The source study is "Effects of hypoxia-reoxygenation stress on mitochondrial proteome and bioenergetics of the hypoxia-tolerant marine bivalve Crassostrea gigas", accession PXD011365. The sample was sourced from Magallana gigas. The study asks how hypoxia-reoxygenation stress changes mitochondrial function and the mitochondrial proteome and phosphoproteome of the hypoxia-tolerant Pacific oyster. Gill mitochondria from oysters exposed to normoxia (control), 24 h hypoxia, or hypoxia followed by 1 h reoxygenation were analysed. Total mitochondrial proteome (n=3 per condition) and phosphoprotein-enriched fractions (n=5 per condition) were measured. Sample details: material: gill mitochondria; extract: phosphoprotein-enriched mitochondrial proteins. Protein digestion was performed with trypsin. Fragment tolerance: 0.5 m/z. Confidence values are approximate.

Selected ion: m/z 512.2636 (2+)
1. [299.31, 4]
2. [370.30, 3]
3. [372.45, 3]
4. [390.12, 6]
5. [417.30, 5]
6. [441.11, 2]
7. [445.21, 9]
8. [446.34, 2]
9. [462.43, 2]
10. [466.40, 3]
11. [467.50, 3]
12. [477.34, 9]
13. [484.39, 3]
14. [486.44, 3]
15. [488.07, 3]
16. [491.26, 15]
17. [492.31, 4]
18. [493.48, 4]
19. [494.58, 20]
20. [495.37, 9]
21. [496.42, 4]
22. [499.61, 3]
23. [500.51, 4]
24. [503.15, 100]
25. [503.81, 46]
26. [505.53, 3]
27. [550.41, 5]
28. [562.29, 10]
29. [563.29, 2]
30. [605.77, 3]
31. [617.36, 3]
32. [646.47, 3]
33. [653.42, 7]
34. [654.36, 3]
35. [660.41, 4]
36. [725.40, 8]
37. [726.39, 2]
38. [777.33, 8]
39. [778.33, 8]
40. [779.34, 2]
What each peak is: 390.12 [y3 +SQR], 491.26 [y4 +T], 562.29 [y5 +A], 725.40 [y6 +Y], 299.31 [b3 +QGL], 445.21 [b4-NH3], 617.36 [b6-NH3], 503.15 [parent-H2O^2], 446.34 [b4-NH3 isotope], 492.31 [y4 isotope], 563.29 [y5 isotope], 726.39 [y6 isotope]
Candidate peptides:
  QGLYATSQR (prob. 98%)
Modifications: none; Mass error: -1.8 ppm; Share of listed intensity explained: 49%; Order taken from the database: Q1-L3, S7-R9